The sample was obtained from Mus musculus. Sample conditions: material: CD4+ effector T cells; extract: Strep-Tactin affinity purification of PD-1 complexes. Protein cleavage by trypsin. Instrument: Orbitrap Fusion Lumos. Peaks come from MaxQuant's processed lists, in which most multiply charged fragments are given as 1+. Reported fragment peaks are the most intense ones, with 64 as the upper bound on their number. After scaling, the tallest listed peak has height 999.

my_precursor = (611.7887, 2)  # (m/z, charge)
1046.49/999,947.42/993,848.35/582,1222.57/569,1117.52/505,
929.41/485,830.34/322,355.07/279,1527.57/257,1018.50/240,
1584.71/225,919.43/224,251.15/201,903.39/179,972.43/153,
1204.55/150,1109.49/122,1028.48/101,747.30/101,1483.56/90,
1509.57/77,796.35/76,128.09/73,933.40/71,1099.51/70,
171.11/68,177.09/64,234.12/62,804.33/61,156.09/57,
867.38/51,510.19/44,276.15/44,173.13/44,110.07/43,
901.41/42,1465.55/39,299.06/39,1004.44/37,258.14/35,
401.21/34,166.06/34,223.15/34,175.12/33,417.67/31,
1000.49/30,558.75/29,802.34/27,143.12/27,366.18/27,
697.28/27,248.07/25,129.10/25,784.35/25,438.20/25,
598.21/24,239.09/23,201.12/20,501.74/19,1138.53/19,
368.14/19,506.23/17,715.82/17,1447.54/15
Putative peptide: LHDEDHTVVAS
Match probability: 0.99
Modified residues: none | Calculated mass: 1221.5626 Da | Share of listed intensity explained: 72% | Cleavages seen: 8 of 10 | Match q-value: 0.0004 | Taxon: Mus musculus | Peptide ends: one end was not made by the enzyme | Residues the ladder does not order: E4-H6
What each peak is:
110.07 Imm-H
143.12 internal-VA-CO
171.11 internal-VA
173.13 internal-TV-CO
177.09 y2
201.12 internal-TV
223.15 a2
251.15 b2
258.14 y3-H2O
276.15 y3
366.18 b3
747.30 b6
830.34 b7-H2O
848.35 b7
919.43 a8
929.41 b8-H2O
947.42 b8
972.43 y9
1018.50 a9
1028.48 b9-H2O
1046.49 b9
1099.51 b10-H2O
1109.49 y10
1117.52 b10
1222.57 prec